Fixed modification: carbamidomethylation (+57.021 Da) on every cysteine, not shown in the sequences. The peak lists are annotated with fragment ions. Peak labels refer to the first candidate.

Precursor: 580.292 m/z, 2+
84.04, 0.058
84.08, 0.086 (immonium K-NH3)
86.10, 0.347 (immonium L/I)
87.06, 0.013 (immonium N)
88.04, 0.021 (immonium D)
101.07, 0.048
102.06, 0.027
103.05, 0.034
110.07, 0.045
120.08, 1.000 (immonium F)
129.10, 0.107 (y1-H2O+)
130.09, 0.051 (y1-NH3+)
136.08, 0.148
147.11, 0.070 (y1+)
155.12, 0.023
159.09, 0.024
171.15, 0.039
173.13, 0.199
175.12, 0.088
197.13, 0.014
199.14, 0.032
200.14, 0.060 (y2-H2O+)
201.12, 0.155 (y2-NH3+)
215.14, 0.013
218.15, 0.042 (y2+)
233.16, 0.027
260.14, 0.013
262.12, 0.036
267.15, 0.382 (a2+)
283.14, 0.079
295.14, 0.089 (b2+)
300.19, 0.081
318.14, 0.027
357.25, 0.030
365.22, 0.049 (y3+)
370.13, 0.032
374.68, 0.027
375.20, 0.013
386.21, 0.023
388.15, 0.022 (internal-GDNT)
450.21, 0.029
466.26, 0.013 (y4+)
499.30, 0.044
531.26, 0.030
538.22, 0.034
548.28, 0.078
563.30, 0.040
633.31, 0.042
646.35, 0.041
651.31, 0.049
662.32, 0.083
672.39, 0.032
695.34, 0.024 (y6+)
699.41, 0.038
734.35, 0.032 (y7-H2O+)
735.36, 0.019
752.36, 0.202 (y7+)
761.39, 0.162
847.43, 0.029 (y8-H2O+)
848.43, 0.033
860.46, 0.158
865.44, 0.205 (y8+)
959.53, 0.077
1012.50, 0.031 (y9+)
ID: FFLGDNTFAK 99%
Molecular formula: C56H78N12O15
Calculated mass: 1158.5710 Da
Intensity explained: 58%
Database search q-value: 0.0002
Residues the ladder does not order: D5-N6

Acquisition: The specimen is from Mytilus edulis. The sample: material: digestive gland mitochondria; extract: phosphoprotein enrichment; treatment: hypoxia-reoxygenation (10 min anoxia, 15 min reoxygenation). The peptides come from proteins digested with trypsin. MS/MS acquired on Q Exactive.